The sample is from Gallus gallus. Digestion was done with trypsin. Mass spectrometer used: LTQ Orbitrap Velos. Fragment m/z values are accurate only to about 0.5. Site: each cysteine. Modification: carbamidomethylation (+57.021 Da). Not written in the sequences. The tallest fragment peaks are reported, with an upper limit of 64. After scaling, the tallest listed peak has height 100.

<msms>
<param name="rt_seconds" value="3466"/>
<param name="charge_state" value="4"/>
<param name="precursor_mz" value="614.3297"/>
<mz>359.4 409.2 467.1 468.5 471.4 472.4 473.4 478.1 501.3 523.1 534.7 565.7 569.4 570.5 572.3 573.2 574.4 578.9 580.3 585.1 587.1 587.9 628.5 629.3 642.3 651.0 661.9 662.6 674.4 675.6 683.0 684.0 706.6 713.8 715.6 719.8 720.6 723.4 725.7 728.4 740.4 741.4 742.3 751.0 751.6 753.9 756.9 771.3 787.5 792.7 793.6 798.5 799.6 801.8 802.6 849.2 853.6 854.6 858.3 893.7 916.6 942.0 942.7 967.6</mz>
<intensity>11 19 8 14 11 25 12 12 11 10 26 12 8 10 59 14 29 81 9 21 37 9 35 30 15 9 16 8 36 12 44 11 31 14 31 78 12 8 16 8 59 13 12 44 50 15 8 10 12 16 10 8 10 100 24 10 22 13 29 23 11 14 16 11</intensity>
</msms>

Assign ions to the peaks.
y3 = 359.4; y4 = 472.4; y6 = 674.4; y7 = 787.5; y8 = 916.6; y10^2+ = 587.1; y11^2+ = 651.0; y12^2+ = 715.6; y13^2+ = 751.0; y14^2+ = 801.8; y15^2+ = 858.3; y16^2+ = 893.7; y17^2+ = 942.0; y17^3+ = 628.5; y18^3+ = 683.0; b3 = 409.2; b4 = 572.3; b6 = 740.4; b4 isotope = 573.2; b6 isotope = 741.4

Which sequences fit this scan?
(ac)-THQYPALTAEQKKELSDIALR
Confidence: almost certain